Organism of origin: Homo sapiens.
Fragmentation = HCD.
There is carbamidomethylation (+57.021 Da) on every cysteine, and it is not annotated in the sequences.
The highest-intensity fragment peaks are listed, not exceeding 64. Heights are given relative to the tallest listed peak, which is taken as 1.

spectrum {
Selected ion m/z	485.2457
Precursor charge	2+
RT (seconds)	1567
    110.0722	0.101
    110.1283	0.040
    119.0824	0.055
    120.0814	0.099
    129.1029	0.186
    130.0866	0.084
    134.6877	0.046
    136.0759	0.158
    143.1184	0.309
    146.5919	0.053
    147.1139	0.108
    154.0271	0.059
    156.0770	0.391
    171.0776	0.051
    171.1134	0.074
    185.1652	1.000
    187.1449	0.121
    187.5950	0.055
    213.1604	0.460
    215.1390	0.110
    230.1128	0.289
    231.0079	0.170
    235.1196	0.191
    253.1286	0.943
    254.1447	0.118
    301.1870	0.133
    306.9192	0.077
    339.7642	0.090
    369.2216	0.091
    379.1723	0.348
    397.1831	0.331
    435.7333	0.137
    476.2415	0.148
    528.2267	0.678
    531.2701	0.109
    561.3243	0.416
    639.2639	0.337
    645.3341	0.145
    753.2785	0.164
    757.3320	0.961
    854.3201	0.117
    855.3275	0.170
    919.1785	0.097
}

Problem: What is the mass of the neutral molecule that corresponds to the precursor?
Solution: 968.477 Da, found by subtracting 1.00728 from the m/z and multiplying the difference by 2.

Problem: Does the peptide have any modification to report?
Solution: The answer is no.

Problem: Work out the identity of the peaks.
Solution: 156.0770 (y1), 253.1286 (y2), 397.1831 (y4), 528.2267 (y5), 757.3320 (y7), 379.1723 (y7^2+), 213.1604 (b2), 235.1196 (y2-H2O), 639.2639 (y6-NH3), 185.1652 (a2), 476.2415 (precursor-H2O^2+), 187.1449 (internal-LT-CO), 215.1390 (internal-LT), 230.1128 (internal-TQ), 110.0722 (immonium H)

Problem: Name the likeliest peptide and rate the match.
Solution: VLTQMGSPH (very strong, 99%)

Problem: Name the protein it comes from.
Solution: Mothers against decapentaplegic homolog 9 (SMAD9, O15198), residues 452 to 460 (not unique: other genes encoding it, 1).

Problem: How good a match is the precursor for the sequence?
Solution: From the calculated m/z, 485.2448, an error of +2.0 ppm follows.